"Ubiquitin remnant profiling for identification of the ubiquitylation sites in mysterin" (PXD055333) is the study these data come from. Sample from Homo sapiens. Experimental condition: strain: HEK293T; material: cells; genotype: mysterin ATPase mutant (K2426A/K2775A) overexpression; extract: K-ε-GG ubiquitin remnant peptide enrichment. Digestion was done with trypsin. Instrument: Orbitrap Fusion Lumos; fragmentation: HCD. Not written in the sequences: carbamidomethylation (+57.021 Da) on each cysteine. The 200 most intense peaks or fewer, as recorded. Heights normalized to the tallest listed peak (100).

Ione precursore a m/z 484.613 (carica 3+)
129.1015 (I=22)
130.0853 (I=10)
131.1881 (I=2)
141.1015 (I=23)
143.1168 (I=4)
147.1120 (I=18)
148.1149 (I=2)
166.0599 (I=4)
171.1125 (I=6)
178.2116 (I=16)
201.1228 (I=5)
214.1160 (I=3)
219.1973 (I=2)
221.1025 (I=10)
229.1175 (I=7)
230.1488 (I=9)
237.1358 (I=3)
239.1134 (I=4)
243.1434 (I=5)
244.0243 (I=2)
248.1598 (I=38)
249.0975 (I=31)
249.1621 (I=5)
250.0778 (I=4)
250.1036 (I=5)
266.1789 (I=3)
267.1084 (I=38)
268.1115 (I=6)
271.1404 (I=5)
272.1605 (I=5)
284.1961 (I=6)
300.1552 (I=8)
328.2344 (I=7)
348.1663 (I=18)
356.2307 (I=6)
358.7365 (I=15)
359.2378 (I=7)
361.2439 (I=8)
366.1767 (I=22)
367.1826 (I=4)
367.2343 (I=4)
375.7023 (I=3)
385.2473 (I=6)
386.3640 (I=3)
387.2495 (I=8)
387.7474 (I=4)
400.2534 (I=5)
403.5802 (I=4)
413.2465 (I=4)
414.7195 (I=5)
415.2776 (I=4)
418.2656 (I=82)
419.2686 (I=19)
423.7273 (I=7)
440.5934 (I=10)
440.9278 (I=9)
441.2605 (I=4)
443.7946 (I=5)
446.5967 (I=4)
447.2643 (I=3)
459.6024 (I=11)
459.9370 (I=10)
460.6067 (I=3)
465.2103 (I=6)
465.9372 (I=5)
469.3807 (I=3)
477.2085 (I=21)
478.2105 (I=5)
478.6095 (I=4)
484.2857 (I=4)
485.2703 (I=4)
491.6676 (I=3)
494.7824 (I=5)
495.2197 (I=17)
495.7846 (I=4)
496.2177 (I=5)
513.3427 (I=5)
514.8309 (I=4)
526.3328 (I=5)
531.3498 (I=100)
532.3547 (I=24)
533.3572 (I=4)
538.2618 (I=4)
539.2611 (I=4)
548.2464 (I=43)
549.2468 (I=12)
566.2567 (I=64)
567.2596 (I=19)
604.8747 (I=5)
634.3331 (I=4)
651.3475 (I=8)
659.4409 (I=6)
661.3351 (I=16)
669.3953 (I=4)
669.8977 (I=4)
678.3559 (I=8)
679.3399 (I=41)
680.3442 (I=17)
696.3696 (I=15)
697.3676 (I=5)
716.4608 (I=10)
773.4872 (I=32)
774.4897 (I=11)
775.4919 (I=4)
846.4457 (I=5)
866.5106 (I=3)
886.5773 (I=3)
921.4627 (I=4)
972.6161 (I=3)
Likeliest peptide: EHVEAIK[GG]IGLTK
How sure: near certain
Lower-ranked matches: n/a
Molecular formula: C64H110N18O20; Calculated monoisotopic mass: 1450.8144 Da; Explained intensity: 74%; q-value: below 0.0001
Peaks accounted for: 129.1015 is y1-H2O, 130.0853 is y1-NH3, 143.1168 is int(IG-CO), 147.1120 is y1, 148.1149 is y1+i, 171.1125 is int(IG), 201.1228 is y4-NH3^2, 229.1175 is int(VE), 230.1488 is y2-H2O, 237.1358 is int(HV), 239.1134 is a2, 248.1598 is y2, 249.0975 is b2-H2O, 249.1621 is y2+i, 250.1036 is b2-H2O+i, 266.1789 is y5^2, 267.1084 is b2, 268.1115 is b2+i, 272.1605 is int(GLT), 284.1961 is int(IGL), 300.1552 is int(VEA), 328.2344 is int(IK[GG]-CO), 348.1663 is b3-H2O, 356.2307 is int(IK[GG]), 361.2439 is y3, 366.1767 is b3, 367.1826 is b3+i, 385.2473 is int(IGLT), 387.2495 is y6^2, 387.7474 is y6^2+i, 400.2534 is y4-H2O, 418.2656 is y4, 419.2686 is y4+i, 477.2085 is b4-H2O, 478.2105 is b4-H2O+i, 478.6095 is prec-H2O^3, 495.2197 is b4, 513.3427 is y5-H2O, 526.3328 is int(IK[GG]IG), 531.3498 is y5, 532.3547 is y5+i, 533.3572 is y5+2i, 538.2618 is a5, 548.2464 is b5-H2O, 549.2468 is b5-H2O+i, 566.2567 is b5, 567.2596 is b5+i, 651.3475 is a6, 661.3351 is b6-H2O, 679.3399 is b6, 680.3442 is b6+i, 773.4872 is y6, 774.4897 is y6+i, 775.4919 is y6+2i, 886.5773 is y7